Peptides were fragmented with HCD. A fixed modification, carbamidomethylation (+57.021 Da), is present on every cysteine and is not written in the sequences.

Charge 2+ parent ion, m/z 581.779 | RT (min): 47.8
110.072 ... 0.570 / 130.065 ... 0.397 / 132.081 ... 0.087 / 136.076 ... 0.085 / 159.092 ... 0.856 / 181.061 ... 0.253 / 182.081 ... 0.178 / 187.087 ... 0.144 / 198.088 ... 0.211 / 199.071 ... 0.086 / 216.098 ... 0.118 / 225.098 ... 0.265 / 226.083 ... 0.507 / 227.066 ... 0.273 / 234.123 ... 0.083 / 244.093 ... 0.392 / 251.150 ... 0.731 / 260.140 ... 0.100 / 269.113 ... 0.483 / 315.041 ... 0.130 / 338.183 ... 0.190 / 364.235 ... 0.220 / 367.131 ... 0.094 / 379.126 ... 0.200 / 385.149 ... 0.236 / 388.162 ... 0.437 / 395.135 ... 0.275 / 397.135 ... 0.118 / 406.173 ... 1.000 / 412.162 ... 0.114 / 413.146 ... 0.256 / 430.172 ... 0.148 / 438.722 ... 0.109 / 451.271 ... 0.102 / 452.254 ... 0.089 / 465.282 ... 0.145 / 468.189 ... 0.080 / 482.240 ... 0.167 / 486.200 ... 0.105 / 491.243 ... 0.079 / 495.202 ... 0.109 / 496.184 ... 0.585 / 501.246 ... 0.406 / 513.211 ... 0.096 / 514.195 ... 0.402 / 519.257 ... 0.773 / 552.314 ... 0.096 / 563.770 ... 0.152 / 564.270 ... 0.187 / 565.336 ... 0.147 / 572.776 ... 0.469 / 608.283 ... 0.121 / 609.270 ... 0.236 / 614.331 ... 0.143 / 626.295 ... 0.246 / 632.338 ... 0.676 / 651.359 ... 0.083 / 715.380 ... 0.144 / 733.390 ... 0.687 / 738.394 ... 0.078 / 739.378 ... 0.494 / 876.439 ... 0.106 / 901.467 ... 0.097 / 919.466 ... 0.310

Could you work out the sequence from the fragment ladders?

The precursor appears at m/z 581.779 with charge 2+; its neutral mass is 1161.543 Da.

y ladder, starting at 19.018 for water plus a proton, read from the C-terminus:
y1 182.081: +163.063 = Y
y2 269.113: +87.032 = S
y3 406.173: +137.060 = H
y4 519.257: +113.084 = L/I
y5 632.338: +113.081 = L/I
y6 733.390: +101.052 = T
y7 919.466: +186.076 = W
The whole peptide (MH+) lies 243.08 above the last y ion, matching possibly D + Q, or E + N, or G + W

b ions in order from the N-terminus, measured from a proton (1.007):
b2 244.093: +243.086 = possibly D + Q, or E + N, or G + W
b3 430.172: +186.079 = W

What the steps support is [243.086]WTLLHSY; they leave the rest open. Any L could be I.

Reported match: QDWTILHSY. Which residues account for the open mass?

The gap of 243.086 is QD, calculated 243.086.
Whole peptide: calculated 1161.545 Da, measured 1161.543.

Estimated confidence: 99%
Ion assignments: {"110.072": "imm(H)", "136.076": "imm(Y)", "159.092": "imm(W)", "182.081": "y1", "216.098": "a2", "225.098": "HS internal", "226.083": "b2-18", "227.066": "b2-17", "244.093": "b2", "251.150": "LH internal", "269.113": "y2", "338.183": "LHS internal", "364.235": "ILH internal", "388.162": "y3-18", "406.173": "y3", "412.162": "b3-18", "413.146": "b3-17", "430.172": "b3", "438.722": "b7-18^2", "465.282": "TILH internal", "482.240": "b8-18^2", "491.243": "b8^2", "501.246": "y4-18", "513.211": "b4-18", "514.195": "b4-17", "519.257": "y4", "572.776": "prec-18^2", "614.331": "y5-18", "626.295": "b5-18", "632.338": "y5", "715.380": "y6-18", "733.390": "y6", "739.378": "b6-18", "876.439": "b7-18", "919.466": "y7"}